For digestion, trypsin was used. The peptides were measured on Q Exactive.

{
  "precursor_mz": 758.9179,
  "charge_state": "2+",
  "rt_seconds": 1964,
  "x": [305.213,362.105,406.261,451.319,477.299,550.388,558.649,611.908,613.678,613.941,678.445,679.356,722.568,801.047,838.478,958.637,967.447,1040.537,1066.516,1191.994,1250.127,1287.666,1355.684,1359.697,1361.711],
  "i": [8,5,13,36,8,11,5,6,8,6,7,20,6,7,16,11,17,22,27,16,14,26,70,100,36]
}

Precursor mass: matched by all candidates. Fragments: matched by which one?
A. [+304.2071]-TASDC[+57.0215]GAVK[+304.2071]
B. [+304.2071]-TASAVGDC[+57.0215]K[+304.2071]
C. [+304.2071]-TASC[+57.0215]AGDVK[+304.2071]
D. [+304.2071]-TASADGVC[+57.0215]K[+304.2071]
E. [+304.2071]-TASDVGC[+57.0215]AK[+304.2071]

A.

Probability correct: 99%
Marked peaks: 305.213 -> whole tag, 406.261 -> b1, 451.319 -> y1, 477.299 -> b2, 550.388 -> y2, 678.445 -> y4, 679.356 -> b4, 838.478 -> y5, 967.447 -> b7, 1040.537 -> y7, 1066.516 -> b8